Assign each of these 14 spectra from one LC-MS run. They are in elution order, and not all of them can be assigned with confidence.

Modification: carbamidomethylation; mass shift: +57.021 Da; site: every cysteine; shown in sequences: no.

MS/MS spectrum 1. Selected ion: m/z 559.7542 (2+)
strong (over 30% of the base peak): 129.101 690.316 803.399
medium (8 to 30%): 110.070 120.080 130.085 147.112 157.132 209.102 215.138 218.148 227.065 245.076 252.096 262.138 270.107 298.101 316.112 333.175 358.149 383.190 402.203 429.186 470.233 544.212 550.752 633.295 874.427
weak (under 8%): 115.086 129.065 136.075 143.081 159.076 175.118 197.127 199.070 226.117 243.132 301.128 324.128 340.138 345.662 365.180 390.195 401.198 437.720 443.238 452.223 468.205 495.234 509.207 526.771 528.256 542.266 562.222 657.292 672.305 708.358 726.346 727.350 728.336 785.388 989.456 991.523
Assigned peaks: 147.112 (y1 +K); 262.138 (y2 +D); 333.175 (y3 +A); 470.233 (y4 +H); 633.295 (y5 +Y); 690.316 (y6 +G); 345.662 (y6 2+); 803.399 (y7 +I); 402.203 (y7 2+); 437.720 (y8 2+ +A); 989.456 (y9 +N[Deamidated]); 495.234 (y9 2+); 245.076 (b2 +EN[Deamidated]); 316.112 (b3 +A); 429.186 (b8 2+); 129.101 (y1-H2O); 130.085 (y1-NH3); 452.223 (y4-H2O); 672.305 (y6-H2O); 785.388 (y7-H2O); 227.065 (b2-H2O); 298.101 (b3-H2O); 468.205 (b5-H2O); 550.752 (parent-H2O 2+); 209.102 (int. HA); 301.128 (int. YH); 324.128 (int. HAD); 358.149 (int. GYH); 110.070 (immonium H); 136.075 (immonium Y)
Suggested sequence: EN[Deamidated]AIGYHADK [0.99]
Mods: deamidation on N2

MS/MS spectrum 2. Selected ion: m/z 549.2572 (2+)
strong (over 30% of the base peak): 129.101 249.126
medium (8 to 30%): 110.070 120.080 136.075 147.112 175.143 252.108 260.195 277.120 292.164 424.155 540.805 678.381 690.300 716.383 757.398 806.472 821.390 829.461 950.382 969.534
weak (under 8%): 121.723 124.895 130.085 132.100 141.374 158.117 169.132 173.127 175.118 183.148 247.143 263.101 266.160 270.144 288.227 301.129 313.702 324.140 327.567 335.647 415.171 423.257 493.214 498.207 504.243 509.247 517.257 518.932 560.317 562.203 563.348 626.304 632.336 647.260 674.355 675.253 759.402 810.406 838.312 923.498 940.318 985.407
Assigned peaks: 132.100 (y1 +L); 260.195 (y2 +K); 423.257 (y3 +Y); 560.317 (y4 +H); 674.355 (y5 +N); 821.390 (y6 +M[Oxidation]); 277.120 (b2 +M[Dioxidation]L); 424.155 (b3 +M[Oxidation]); 675.253 (b5 +NH); 838.312 (b6 +Y); 757.398 (y6-CH4SO); 249.126 (a2); 647.260 (a5); 517.257 (parent-CH4SO 2+); 415.171 (int. NHY); 562.203 (int. M[Oxidation]NHY); 110.070 (immonium H); 136.075 (immonium Y)
Suggested sequence: M[Dioxidation]LM[Oxidation]NHYKL [0.75]; something unlisted [0.25]

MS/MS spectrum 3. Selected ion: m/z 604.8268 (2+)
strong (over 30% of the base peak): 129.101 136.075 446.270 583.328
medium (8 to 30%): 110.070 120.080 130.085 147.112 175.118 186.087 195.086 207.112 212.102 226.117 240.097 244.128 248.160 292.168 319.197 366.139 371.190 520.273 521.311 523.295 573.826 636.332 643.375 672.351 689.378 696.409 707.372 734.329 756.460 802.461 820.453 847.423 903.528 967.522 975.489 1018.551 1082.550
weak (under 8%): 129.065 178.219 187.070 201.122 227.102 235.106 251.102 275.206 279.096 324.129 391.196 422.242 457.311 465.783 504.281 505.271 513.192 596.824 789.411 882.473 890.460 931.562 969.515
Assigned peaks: 147.112 (y1 +K); 248.160 (y2 +T); 319.197 (y3 +A); 689.378 (y6 +QEI); 802.461 (y7 +I); 465.783 (y8 2+ +K); 523.295 (y9 2+ +D); 279.096 (b2 +YD); 520.273 (b4 +KI); 890.460 (b7 +QEI); 129.101 (y1-H2O); 130.085 (y1-NH3); 672.351 (y6-NH3); 251.102 (a2); 371.190 (int. IQE); 136.075 (immonium Y)
Suggested sequence: YDKIQEIATK [0.99]
Mods: none | Peptide ends: one end was not made by the enzyme

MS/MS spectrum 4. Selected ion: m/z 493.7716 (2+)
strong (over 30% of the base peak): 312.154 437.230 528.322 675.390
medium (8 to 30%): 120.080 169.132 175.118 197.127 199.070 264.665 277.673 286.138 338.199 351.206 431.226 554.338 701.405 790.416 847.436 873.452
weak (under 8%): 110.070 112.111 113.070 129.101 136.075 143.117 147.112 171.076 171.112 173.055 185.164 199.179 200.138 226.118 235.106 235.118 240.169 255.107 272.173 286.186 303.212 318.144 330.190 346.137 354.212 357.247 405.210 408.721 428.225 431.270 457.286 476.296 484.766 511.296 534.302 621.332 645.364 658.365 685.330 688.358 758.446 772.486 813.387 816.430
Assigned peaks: none made
Suggested sequence: none found

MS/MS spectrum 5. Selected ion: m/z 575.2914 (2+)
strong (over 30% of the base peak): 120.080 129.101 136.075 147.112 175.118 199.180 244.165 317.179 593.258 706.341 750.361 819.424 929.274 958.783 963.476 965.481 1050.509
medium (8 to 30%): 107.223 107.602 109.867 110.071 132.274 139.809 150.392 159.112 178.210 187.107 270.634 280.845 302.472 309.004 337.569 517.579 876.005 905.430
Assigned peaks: 147.112 (y1 +K); 244.165 (y2 +P); 593.258 (y5 +GEM[Dioxidation]); 706.341 (y6 +I); 819.424 (y7 +L); 963.476 (y9 +GS); 1050.509 (y10 +S); 187.107 (b2 +VS); 129.101 (y1-H2O); 159.112 (a2)
Suggested sequence: VSGSLIGEM[Dioxidation]PK [0.85]; something unlisted [0.15]
Mods: dioxidation on M9

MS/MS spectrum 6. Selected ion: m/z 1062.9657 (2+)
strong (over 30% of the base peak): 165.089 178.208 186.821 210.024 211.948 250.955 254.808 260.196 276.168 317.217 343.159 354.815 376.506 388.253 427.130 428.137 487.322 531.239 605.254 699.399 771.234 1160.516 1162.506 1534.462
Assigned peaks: 260.196 (y2 +LK); 317.217 (y3 +G); 388.253 (y4 +A); 487.322 (y5 +V); 699.399 (y7 +PD); 1160.516 (y11); 428.137 (b5-H2O); 343.159 (int. GDGI)
Suggested sequence: TDGDGIYDKDDACPDVAGLK [0.90]
Mods: only the fixed ones | Peptide ends: one end was not made by the enzyme

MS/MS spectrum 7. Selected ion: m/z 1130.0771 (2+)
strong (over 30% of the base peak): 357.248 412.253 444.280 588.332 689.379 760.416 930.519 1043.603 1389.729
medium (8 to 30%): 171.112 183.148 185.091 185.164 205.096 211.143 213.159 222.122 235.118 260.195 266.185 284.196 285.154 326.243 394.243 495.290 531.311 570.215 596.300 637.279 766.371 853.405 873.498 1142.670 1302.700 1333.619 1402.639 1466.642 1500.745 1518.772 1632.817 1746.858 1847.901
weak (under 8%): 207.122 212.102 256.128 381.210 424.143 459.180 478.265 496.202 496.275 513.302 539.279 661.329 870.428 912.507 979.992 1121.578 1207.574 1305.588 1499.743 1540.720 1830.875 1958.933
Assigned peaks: 260.195 (y2 +IK); 357.248 (y3 +P); 444.280 (y4 +S); 531.311 (y5 +S); 588.332 (y6 +G); 689.379 (y7 +T); 760.416 (y8 +A); 873.498 (y9 +L); 930.519 (y10 +G); 1043.603 (y11 +L); 1142.670 (y12 +V); 1302.700 (y13 +C); 1389.729 (y14 +S); 1518.772 (y15 +E); 1632.817 (y16 +N); 1746.858 (y17 +N); 1847.901 (y18 +T); 284.196 (b2 +LK[Acetyl]); 412.253 (b3 +Q); 513.302 (b4 +T); 870.428 (b7 +NNE); 1499.743 (b13); 912.507 (y10-H2O); 1830.875 (y18-NH3); 1958.933 (y19-NH3); 266.185 (b2-H2O); 394.243 (b3-H2O); 495.290 (b4-H2O); 496.275 (b4-NH3); 853.405 (b7-NH3); 171.112 (int. LG); 183.148 (int. PI-CO); 185.091 (int. SP); 185.164 (int. VL-CO); 211.143 (int. PI); 213.159 (int. VL); 459.180 (int. TNNE); 1500.745 (b13 iso1)
Suggested sequence: LK[Acetyl]QTNNESCVLGLATGSSPIK [0.70]; [Acetyl]-LKQTNNESCVLGLATGSSPIK [0.15]

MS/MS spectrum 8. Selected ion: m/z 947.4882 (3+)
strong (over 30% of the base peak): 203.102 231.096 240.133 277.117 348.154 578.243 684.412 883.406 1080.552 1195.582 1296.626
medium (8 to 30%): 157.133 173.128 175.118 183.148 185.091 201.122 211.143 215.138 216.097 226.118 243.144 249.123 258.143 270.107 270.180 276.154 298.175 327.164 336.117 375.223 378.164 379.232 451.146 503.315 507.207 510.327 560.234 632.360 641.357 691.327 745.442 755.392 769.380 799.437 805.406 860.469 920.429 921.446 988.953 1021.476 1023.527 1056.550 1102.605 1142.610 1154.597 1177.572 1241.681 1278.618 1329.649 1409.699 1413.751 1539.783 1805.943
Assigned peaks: 276.154 (y2 +EK); 375.223 (y3 +V); 503.315 (y4 +K); 632.360 (y5 +E); 745.442 (y6 +I); 860.469 (y7 +D); 1023.527 (y8 +Y); 1080.552 (y9 +G); 1195.582 (y10 +N[Deamidated]); 1296.626 (y11 +T); 1409.699 (y12 +I); 1805.943 (y16); 231.096 (b2 +TE); 378.164 (b3 +F); 507.207 (b4 +E); 578.243 (b5 +A); 691.327 (b6 +I); 258.143 (y2-H2O); 1177.572 (y10-H2O); 1278.618 (y11-H2O); 560.234 (b5-H2O); 203.102 (a2); 173.128 (int. IS-CO); 183.148 (int. PI-CO); 201.122 (int. IS); 211.143 (int. PI); 215.138 (int. IT); 216.097 (int. TN); 243.144 (int. NK); 249.123 (int. EF-CO); 277.117 (int. EF); 298.175 (int. PIS); 336.117 (int. N[Deamidated]GY); 348.154 (int. FEA); 451.146 (int. N[Deamidated]GYD); 510.327 (int. PISVI)
Suggested sequence: TEFEAITNKPISVITN[Deamidated]GYDIEKVEK isolated at M+1 [0.90]
Mods: deamidation on N16

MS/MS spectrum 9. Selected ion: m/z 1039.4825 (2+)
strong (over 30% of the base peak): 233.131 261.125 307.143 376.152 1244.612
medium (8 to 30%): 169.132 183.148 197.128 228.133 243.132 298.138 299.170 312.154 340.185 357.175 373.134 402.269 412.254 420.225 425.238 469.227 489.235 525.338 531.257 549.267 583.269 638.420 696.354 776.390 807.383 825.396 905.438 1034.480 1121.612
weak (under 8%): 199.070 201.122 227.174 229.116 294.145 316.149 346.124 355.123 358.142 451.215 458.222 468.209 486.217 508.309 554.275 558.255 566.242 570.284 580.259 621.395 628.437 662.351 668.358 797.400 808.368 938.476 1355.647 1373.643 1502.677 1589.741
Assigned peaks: 307.143 (y2 +CK); 420.225 (y3 +I); 549.267 (y4 +E); 662.351 (y5 +I); 776.390 (y6 +N); 905.438 (y7 +E); 1034.480 (y8 +E); 1244.612 (y10 +PI); 1373.643 (y11 +E); 1589.741 (y13 +SE); 261.125 (b2 +M[Oxidation]I); 376.152 (b3 +D); 489.235 (b4 +L); 531.257 (y4-H2O); 1355.647 (y11-H2O); 197.128 (b2-CH4SO); 312.154 (b3-CH4SO); 358.142 (b3-H2O); 425.238 (b4-CH4SO); 558.255 (b5-H2O); 233.131 (a2); 201.122 (int. LS); 228.133 (int. NI); 229.116 (int. ID); 243.132 (int. IE); 298.138 (int. DLS-H2O); 316.149 (int. DLS); 340.185 (int. EPI); 346.124 (int. SEE); 355.123 (int. EEN-H2O); 357.175 (int. ENI); 373.134 (int. EEN); 469.227 (int. EEPI); 486.217 (int. IEEN); 583.269 (int. PIEEN); 696.354 (int. PIEENI)
Suggested sequence: M[Oxidation]IDLSEEPIEENIEICK [0.99]
Mods: oxidation on M1 | Peptide ends: one end was not made by the enzyme

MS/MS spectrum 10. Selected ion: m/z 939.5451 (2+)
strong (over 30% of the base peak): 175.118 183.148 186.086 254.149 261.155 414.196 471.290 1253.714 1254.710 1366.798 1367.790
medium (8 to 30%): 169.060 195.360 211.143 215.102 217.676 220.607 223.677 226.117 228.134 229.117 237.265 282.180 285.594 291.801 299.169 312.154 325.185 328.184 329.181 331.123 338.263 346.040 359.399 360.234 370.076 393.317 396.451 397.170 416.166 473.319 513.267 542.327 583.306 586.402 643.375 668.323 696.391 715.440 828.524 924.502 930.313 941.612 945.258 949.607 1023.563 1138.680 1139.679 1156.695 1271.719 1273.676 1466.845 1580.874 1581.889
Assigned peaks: 261.155 (y2 +NK); 471.290 (y4 +PI); 542.327 (y5 +A); 643.375 (y6 +T); 211.143 (b2 +[Delta:H(2)C(2)]-AL); 583.306 (b5 +KED); 696.391 (b6 +L); 924.502 (b8 +ID); 1023.563 (b9 +V); 183.148 (a2); 282.180 (int. API); 325.185 (int. PIN); 328.184 (int. IDV)
Suggested sequence: [Delta:H(2)C(2)]-ALKEDLIDVLVTAPINK [0.55]; something unlisted [0.45]

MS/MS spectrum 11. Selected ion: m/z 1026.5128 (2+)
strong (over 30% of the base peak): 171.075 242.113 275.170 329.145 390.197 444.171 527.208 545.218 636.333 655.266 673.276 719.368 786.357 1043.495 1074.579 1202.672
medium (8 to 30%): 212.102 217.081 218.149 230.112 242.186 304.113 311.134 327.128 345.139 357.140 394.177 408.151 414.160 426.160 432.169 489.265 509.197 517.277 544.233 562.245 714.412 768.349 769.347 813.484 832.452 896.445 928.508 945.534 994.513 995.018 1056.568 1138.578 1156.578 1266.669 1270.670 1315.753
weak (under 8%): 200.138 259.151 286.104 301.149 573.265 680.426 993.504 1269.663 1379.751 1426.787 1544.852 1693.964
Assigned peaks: 218.149 (y2 +AK); 275.170 (y3 +G); 390.197 (y4 +D); 489.265 (y5 +V); 636.333 (y6 +F); 896.445 (y8 +LM[Oxidation]); 1138.578 (y10 +EL); 1266.669 (y11 +K); 1379.751 (y12 +I); 171.075 (b2 +[Delta:H(2)C(2)]-SG); 242.113 (b3 +A); 329.145 (b4 +S); 444.171 (b5 +D); 545.218 (b6 +T); 673.276 (b7 +Q); 786.357 (b8 +I); 1043.495 (b10 +KE); 1156.578 (b11 +L); 1269.663 (b12 +L); 200.138 (y2-H2O); 719.368 (y7-CH4SO); 832.452 (y8-CH4SO); 945.534 (y9-CH4SO); 1074.579 (y10-CH4SO); 1202.672 (y11-CH4SO); 1315.753 (y12-CH4SO); 1544.852 (y14-CH4SO); 311.134 (b4-H2O); 426.160 (b5-H2O); 527.208 (b6-H2O); 655.266 (b7-H2O); 768.349 (b8-H2O); 301.149 (a4); 994.513 (parent-CH4SO 2+); 212.102 (int. TQ-H2O); 217.081 (int. DT); 230.112 (int. TQ); 242.186 (int. IK); 286.104 (int. SDT-H2O); 304.113 (int. SDT); 327.128 (int. DTQ-H2O); 345.139 (int. DTQ); 394.177 (int. M[Oxidation]FV); 432.169 (int. SDTQ); 995.018 (parent-CH4SO 2+ iso1)
Suggested sequence: [Delta:H(2)C(2)]-SGASDTQIKELLM[Oxidation]FVDGAK [0.90]
Mods: an acetaldehyde adduct on the N-terminus and oxidation on M13

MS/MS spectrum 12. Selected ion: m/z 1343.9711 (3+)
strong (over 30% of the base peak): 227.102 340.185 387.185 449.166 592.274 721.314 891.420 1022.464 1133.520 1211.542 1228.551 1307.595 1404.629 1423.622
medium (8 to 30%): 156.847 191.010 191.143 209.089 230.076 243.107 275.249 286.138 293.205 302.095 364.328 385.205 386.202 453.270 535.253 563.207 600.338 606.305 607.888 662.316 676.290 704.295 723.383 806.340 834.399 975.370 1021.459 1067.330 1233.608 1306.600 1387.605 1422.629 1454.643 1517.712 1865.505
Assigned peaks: 535.253 (y4); 592.274 (y5 +G); 721.314 (y6 +E); 834.399 (y7 +L); 891.420 (y8 +G); 1133.520 (y10 +NQ); 1404.629 (y13 +GDV); 1517.712 (y14 +I); 230.076 (b2 +DN); 563.207 (b5 +FDA); 676.290 (b6 +L); 1228.551 (b10); 1454.643 (b12 +PE); 386.202 (y3-H2O); 387.185 (y3-NH3); 704.295 (y6-NH3); 1387.605 (y13-NH3); 806.340 (b7-NH3); 1211.542 (b10-NH3); 1307.595 (b11-H2O); 209.089 (int. PE-H2O); 227.102 (int. PE); 243.107 (int. NQ); 286.138 (int. IGD); 302.095 (int. GED); 340.185 (int. PEL); 385.205 (int. IGDV); 449.166 (int. FGED); 453.270 (int. PELL)
Suggested sequence: DNFDALFNKYPELLIFGEDVGNIGDVNQGLEGMQEK isolated at M+1 [0.90]
Mods: none

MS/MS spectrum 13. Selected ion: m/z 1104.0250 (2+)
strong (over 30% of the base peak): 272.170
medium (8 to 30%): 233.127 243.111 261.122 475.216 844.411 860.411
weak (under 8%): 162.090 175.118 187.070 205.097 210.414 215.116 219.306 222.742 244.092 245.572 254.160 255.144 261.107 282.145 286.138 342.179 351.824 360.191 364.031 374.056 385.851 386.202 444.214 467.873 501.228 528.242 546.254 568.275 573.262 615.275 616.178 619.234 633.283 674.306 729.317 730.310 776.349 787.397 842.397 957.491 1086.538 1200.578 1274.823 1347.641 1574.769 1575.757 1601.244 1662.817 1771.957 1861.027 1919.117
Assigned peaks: 175.118 (y1 +R); 272.170 (y2 +P); 444.214 (y4 +GD); 573.262 (y5 +E); 674.306 (y6 +T); 787.397 (y7 +L); 844.411 (y8 +G); 957.491 (y9 +I); 1086.538 (y10 +E); 1200.578 (y11 +N); 1347.641 (y12 +F); 1574.769 (y14 +NL); 261.122 (b2 +[Acetyl]-FA); 360.191 (b3 +V); 475.216 (b4 +D); 546.254 (b5 +A); 633.283 (b6 +S); 860.411 (b8 +NL); 254.160 (y2-H2O); 255.144 (y2-NH3); 243.111 (b2-H2O); 342.179 (b3-H2O); 528.242 (b5-H2O); 615.275 (b6-H2O); 729.317 (b7-H2O); 842.397 (b8-H2O); 162.090 (a1); 233.127 (a2); 187.070 (int. DA); 244.092 (int. NE); 286.138 (int. AVD); 386.202 (int. ASNL)
Suggested sequence: [Acetyl]-FAVDASNLFNEIGLTEGDPR [0.80]; something unlisted [0.20]

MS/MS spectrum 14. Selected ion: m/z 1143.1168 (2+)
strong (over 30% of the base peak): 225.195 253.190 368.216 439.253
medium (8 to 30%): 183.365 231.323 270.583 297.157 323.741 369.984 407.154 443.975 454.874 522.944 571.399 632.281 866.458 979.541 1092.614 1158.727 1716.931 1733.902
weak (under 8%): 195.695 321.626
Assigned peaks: 866.458 (y7); 979.541 (y8 +L); 1733.902 (y15); 253.190 (b2 +[Delta:H(2)C(2)]-II); 368.216 (b3 +D); 439.253 (b4 +A); 225.195 (a2); 407.154 (int. YQD)
Suggested sequence: [Delta:H(2)C(2)]-IIDAIANNNDIILSYQDLLK [0.40]; something unlisted [0.60]

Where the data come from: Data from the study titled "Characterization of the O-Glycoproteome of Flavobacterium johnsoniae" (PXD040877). The material is from Flavobacterium johnsoniae UW101. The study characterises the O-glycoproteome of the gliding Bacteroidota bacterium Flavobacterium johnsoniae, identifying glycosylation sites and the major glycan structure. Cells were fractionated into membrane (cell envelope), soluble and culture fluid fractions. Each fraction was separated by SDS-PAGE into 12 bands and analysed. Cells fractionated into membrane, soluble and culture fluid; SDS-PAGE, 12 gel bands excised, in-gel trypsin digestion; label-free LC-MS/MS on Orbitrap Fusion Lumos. The sample: strain: UW101; material: soluble fraction; extract: SDS-PAGE gel bands, trypsin digest. Digestion enzyme: trypsin. These spectra were measured on Orbitrap Fusion Lumos.